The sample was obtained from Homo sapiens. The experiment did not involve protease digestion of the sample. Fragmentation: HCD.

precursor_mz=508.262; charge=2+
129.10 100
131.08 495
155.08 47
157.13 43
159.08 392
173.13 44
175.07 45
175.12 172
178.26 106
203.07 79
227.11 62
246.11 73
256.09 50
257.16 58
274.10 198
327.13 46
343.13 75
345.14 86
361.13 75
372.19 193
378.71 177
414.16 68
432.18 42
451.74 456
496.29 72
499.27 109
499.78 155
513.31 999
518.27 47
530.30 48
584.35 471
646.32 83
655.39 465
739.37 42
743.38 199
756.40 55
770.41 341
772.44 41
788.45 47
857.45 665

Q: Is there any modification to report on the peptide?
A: No modification to report.

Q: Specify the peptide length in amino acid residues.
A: The peptide is 10 residues long.

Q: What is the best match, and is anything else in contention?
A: SASDAAPLQR, probability 99%

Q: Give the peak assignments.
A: 131.08 is a2, 159.08 is b2, 175.07 is SD-CO internal, 175.12 is y1, 203.07 is SD internal, 246.11 is b3, 256.09 is ASD-H2O internal, 274.10 is ASD internal, 343.13 is b4-H2O, 345.14 is ASDA internal, 361.13 is b4, 414.16 is b5-H2O, 432.18 is b5, 496.29 is y4-NH3, 513.31 is y4, 584.35 is y5, 655.39 is y6, 770.41 is y7, 857.45 is y8

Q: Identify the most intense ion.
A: m/z 513.31 is identified as y4, representing the last 4 residues (PLQR), charge 1+.

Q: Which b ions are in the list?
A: b2, b3, b4 and b5.

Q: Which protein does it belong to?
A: TBC1 domain family member 22A (TBC1D22A, Q8WUA7), residues 155 to 164.